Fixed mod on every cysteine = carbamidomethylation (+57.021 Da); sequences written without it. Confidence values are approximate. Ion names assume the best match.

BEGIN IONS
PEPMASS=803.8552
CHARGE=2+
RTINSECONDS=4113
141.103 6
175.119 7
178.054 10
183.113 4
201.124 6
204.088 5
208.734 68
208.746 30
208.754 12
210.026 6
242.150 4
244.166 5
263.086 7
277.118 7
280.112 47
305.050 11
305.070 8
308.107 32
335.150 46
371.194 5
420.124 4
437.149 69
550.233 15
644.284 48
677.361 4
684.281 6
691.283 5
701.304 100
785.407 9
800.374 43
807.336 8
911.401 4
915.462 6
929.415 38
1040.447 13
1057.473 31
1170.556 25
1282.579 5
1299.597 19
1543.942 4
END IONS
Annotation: 175.119 y1; 242.150 int. LQ; 277.118 int. FE; 280.112 a2; 308.107 b2; 335.150 y2; 371.194 int. ELQ; 437.149 b3; 550.233 b4; 644.284 y5; 684.281 y6-NH3; 701.304 y6; 800.374 y7; 807.336 b6; 911.401 y8-H2O; 929.415 y8; 1040.447 y9-NH3; 1057.473 y9; 1170.556 y10; 1282.579 y11-NH3; 1299.597 y11
ID: CFELQEVGPPDCR (prob. 0.99)
Molecular formula: C67H103N19O23S2
Precursor mass error: +2.7 ppm
Share of listed intensity explained: 73%
Bonds covered: 9 of 12
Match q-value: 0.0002
Source protein: Autotaxin (Enpp2, Q9R1E6)
Neutral mass: 1605.696 Da
Order not shown by the fragments: C1-F2, P9-D11

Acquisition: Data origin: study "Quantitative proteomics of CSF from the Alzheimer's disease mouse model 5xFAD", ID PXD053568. This one is from Mus musculus. Sample details: material: cerebrospinal fluid. The proteins underwent trypsin digestion. The mass spectrometer used was Q Exactive HF, with HCD as the fragmentation method.